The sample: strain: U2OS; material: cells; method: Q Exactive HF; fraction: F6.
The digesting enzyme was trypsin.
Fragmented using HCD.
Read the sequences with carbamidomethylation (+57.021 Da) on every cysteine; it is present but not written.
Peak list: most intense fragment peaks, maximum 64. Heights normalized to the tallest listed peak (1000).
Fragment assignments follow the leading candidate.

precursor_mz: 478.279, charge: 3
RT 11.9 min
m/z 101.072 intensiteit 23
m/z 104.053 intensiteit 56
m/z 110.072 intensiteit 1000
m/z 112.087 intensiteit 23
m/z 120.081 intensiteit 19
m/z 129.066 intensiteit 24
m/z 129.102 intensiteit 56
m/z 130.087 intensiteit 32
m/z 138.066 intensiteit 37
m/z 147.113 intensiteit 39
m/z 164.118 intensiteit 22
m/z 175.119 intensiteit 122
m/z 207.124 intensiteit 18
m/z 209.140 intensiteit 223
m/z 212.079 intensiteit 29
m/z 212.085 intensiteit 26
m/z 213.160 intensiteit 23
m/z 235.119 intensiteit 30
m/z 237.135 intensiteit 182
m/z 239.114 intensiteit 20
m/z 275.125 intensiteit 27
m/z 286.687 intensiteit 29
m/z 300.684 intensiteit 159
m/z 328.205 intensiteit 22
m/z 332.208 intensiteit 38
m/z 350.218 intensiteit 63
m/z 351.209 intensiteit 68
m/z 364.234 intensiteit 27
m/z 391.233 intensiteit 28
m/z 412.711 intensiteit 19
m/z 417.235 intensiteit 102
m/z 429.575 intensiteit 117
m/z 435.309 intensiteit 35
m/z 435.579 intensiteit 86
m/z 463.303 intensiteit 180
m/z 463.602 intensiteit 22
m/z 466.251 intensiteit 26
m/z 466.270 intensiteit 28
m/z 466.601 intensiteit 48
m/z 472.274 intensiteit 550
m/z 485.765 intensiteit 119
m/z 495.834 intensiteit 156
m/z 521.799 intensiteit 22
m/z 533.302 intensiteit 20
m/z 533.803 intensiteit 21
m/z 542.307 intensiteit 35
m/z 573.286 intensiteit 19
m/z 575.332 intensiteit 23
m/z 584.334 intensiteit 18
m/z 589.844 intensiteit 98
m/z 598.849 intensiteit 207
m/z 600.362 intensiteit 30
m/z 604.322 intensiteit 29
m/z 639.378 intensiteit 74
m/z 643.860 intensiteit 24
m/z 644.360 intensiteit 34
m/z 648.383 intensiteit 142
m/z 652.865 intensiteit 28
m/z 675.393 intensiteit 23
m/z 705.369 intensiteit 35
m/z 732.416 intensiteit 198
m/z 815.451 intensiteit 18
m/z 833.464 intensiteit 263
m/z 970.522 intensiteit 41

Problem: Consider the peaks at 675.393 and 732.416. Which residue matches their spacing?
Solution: Taking the difference yields 57.023, in agreement with glycine (G), residue mass 57.021.

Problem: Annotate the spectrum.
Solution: [(101.072, "imm. Q"), (110.072, "imm. H"), (112.087, "imm. R-NH3"), (120.081, "imm. F"), (129.102, "y1-H2O"), (130.087, "y1-NH3"), (147.113, "y1"), (209.140, "a2"), (213.160, "int. VL"), (237.135, "b2"), (239.114, "int. HT"), (300.684, "b5²⁺"), (332.208, "b3-H2O"), (350.218, "b3"), (351.209, "b6²⁺"), (364.234, "int. LIH"), (391.233, "y3"), (417.235, "y7²⁺"), (435.309, "a4"), (463.303, "b4"), (472.274, "prec-H2O³⁺"), (485.765, "y8²⁺"), (521.799, "b9²⁺"), (533.302, "y9-H2O²⁺"), (533.803, "y9-H2O²⁺ 13C"), (542.307, "y9²⁺"), (589.844, "y10-H2O²⁺"), (598.849, "y10²⁺"), (600.362, "b5"), (639.378, "y11-H2O²⁺"), (643.860, "b11²⁺"), (644.360, "b11²⁺ 13C"), (648.383, "y11²⁺"), (675.393, "y5"), (732.416, "y6"), (815.451, "y7-H2O"), (833.464, "y7"), (970.522, "y8")]

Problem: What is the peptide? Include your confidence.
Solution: HVLIHTGQRPFK 99%